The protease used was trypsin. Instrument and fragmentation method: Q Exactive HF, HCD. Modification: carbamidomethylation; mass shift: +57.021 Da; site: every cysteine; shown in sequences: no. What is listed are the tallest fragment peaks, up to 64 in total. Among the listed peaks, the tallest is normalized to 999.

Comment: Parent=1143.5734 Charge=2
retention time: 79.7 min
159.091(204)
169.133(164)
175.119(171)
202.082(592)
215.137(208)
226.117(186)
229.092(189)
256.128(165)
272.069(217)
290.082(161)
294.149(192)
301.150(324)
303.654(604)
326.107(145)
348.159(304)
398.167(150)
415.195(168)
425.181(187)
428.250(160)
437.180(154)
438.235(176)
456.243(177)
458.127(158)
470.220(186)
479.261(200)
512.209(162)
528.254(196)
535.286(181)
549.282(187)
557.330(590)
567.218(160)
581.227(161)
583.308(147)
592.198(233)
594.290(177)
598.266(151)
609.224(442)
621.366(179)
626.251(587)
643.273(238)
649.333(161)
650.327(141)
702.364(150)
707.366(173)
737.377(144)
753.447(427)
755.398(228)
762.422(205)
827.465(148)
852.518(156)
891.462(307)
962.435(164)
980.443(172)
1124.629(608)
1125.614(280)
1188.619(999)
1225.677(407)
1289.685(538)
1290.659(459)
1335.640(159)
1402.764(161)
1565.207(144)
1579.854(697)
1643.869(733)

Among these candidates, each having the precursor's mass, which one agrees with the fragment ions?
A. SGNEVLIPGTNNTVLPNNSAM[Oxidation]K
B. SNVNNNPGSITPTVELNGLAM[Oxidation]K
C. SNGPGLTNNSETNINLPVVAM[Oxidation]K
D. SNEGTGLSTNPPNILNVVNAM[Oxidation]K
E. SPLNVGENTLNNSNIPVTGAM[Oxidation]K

Candidate B: SNVNNNPGSITPTVELNGLAM[Oxidation]K.

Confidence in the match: high
Ion assignments:
* 1188.619 = y11
* 1643.869 = y16
* 1124.629 = y11-64
* 202.082 = b2
* 626.251 = b6-17
* 1289.685 = y12
* 1225.677 = y12-64
* 301.150 = b3
* 891.462 = y8
* 348.159 = y3-17
* 643.273 = b6
* 762.422 = y7
* 294.149 = y2
* 535.286 = y5
* 456.243 = int. VELN
* 980.443 = b10-17
* 415.195 = b4
* 512.209 = b5-17
* 1402.764 = y13
* 649.333 = y6
* 398.167 = b4-17
* 827.465 = y8-64